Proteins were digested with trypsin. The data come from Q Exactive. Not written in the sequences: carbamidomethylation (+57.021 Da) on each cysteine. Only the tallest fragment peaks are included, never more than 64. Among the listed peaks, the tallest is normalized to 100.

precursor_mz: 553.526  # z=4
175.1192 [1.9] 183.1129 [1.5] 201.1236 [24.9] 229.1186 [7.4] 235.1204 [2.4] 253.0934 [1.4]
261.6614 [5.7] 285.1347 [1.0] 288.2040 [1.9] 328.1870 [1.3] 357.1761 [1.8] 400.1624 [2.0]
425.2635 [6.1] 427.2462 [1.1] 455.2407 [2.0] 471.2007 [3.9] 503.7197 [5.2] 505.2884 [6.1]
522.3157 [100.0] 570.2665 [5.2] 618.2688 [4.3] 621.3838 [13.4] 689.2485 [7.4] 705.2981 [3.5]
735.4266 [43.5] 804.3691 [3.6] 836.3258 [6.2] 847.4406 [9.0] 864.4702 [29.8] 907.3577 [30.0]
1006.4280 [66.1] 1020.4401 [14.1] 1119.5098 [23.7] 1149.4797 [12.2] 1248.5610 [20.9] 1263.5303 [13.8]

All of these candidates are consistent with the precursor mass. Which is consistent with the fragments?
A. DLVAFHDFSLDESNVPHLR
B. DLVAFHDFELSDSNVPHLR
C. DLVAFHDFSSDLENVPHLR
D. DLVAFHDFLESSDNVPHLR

Selected: C, DLVAFHDFSSDLENVPHLR. Matched b and y ions by option: 9 for A, 9 for B, 11 for C and 9 for D.

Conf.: 99%
Ion assignments: 522.3157 y4 | 735.4266 y6 | 864.4702 y7 | 201.1236 a2 | 1119.5098 b10 | 621.3838 y5 | 847.4406 y7-NH3 | 229.1186 b2 | 505.2884 y4-NH3 | 425.2635 y3 | 261.6614 y4(2+) | 471.2007 internal AFHD | 235.1204 internal PH | 400.1624 internal FHD | 455.2407 internal VAFH | 288.2040 y2 | 175.1192 y1 | 357.1761 internal LEN | 253.0934 internal HD | 328.1870 b3 | 285.1347 internal FH